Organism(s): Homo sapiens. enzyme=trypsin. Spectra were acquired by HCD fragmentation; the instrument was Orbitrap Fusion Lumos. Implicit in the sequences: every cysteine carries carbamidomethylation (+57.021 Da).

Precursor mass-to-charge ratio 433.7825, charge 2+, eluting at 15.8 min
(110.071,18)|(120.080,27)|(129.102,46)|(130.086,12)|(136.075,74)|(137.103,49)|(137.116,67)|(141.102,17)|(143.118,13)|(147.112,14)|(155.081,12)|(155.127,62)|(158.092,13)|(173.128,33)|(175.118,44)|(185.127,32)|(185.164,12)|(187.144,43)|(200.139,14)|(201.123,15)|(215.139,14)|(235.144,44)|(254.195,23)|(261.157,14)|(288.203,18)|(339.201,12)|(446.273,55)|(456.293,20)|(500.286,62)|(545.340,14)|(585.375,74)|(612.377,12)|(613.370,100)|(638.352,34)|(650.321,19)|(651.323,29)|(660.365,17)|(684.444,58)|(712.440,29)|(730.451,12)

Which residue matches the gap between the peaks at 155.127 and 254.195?
They sit 99.068 apart, and that matches valine (V) (residue mass 99.068).

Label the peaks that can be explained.
155.127 y1 | 254.195 y2 | 500.286 b4 | 613.370 b5 | 712.440 b6 | 137.116 y1-H2O | 585.375 a5 | 684.444 a6 | 136.075 imm. Y

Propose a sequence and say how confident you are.
R(+10.01)YIGIVK(+8.01)
Match probability: 0.95

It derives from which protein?
Heterogeneous nuclear ribonucleoprotein F (HNRNPF, P52597), residues 218 to 224.